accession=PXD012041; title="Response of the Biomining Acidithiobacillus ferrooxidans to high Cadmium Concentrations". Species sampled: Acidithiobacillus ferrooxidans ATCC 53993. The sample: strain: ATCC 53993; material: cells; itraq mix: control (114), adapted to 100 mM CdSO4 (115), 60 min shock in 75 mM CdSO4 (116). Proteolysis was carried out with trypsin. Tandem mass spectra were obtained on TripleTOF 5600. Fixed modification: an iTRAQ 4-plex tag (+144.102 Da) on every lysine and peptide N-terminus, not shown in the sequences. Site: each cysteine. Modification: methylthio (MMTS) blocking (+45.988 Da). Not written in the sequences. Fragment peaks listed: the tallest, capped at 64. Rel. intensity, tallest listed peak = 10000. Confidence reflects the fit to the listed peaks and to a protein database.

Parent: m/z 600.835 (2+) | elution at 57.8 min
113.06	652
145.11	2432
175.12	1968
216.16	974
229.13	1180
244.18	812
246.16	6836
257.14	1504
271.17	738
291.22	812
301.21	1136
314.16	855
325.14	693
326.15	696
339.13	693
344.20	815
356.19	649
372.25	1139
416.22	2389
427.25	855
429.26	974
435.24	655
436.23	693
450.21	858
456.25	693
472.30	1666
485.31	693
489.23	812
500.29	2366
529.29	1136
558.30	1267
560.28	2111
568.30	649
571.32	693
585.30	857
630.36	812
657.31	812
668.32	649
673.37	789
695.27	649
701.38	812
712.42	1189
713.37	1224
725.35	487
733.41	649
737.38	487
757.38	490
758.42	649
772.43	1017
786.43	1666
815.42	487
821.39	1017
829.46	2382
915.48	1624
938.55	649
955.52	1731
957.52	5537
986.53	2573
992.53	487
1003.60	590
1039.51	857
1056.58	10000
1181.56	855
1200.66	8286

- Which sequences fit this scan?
  VGAGAVLQDAR (prob. 99%)

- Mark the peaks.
  175.12 y1; 229.13 y2-NH3; 244.18 b1; 246.16 y2; 429.26 b4; 472.30 a5; 489.23 y4; 500.29 b5; 585.30 y5-NH3; 701.38 y6; 772.43 y7; 829.46 y8; 955.52 b9; 957.52 y10

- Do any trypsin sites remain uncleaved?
  No missed sites.

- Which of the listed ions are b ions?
  b1, b4, b5 and b9.

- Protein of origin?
  Bifunctional protein GlmU (glmU, B5ER40), residues 290 to 300.

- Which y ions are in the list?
  y1, y2, y4, y6, y7, y8 and y10.